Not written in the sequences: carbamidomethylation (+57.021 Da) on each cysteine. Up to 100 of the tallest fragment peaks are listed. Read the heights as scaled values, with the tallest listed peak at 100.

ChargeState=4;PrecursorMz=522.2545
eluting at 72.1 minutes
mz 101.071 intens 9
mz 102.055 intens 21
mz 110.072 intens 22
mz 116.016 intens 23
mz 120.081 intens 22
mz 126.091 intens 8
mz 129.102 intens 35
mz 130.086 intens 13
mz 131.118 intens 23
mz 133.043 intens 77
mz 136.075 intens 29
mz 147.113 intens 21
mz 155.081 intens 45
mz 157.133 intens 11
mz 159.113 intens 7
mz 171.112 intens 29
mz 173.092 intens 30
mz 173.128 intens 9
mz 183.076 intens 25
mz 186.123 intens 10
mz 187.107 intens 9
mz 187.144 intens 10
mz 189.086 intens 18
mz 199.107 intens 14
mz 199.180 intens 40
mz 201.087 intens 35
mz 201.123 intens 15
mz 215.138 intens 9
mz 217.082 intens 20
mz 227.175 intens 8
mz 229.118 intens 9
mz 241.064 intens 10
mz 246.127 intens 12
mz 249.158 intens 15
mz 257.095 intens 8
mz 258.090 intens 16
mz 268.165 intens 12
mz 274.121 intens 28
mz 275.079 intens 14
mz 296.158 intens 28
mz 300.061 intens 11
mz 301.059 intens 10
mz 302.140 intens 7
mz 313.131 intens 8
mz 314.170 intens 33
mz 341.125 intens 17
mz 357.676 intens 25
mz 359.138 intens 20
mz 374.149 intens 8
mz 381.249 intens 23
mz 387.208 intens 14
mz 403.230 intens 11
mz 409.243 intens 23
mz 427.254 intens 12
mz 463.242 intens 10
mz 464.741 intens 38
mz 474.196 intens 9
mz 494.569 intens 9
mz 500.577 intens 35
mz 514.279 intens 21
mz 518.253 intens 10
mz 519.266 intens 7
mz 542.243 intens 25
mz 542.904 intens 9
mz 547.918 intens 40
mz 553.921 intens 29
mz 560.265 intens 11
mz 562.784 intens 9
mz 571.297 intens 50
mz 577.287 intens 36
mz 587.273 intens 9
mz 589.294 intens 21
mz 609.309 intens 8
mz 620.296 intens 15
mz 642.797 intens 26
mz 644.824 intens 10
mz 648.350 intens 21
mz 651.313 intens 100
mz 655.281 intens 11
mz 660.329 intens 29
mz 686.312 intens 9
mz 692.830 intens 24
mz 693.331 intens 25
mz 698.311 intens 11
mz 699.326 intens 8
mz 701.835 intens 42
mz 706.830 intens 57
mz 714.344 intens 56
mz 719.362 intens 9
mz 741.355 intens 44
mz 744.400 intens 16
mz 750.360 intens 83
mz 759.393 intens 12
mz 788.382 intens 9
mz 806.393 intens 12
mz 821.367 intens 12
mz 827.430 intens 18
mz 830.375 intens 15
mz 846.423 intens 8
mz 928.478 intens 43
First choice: EALICPTCNVTIHNRCK, 0.99
Mods: only the fixed ones; Calculated mass: 2084.9918 Da; Intensity explained: 65%; Protein match: Rho guanine nucleotide exchange factor 2 (ARHGEF2, Q92974); Species: Homo sapiens; Measured neutral mass: 2084.989 Da; Order not fixed by the main ion series: E1-A2, R15-C16
Peak identities:
- 651.313: y10^2+
- 750.360: y12^2+
- 133.043: imm C(cam)
- 714.344: y5
- 571.297: y9^2+
- 741.355: y12-H2O^2+
- 928.478: y7
- 701.835: y11^2+
- 199.180: LI-CO internal
- 464.741: y7^2+
- 577.287: y4
- 500.577: y12^3+
- 129.102: y1-H2O
- 201.087: b2
- 314.170: b3
- 173.092: a2
- 171.112: PT-CO internal
- 553.921: y13^3+
- 274.121: IC internal
- 296.158: b3-H2O
- 642.797: y10-NH3^2+
- 183.076: b2-H2O
- 357.676: y5^2+
- 693.331: y11-H2O^2+ iso1
- 692.830: y11-H2O^2+
- 409.243: b4-H2O
- 110.072: imm H
- 147.113: y1
- 514.279: y8^2+
- 102.055: a1
- 359.138: CPT internal
- 827.430: y6
- 341.125: CPT-H2O internal
- 258.090: CP internal
- 830.375: y13^2+
- 201.123: VT internal
- 275.079: CN internal
- 199.107: PT internal
- 387.208: LIC internal
- 130.086: y1-NH3
- 246.127: IC-CO internal
- 427.254: b4
- 821.367: y13-H2O^2+
- 560.265: y4-NH3
- 463.242: y3
- 187.144: TI-CO internal
- 562.784: y9-NH3^2+
- 173.128: VT-CO internal
- 215.138: TI internal
- 227.175: LI internal
- 374.149: CNV internal

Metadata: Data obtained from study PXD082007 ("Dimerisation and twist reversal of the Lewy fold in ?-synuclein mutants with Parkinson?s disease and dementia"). The sample was taken from Homo sapiens. Enzyme: trypsin. Fragmented by HCD.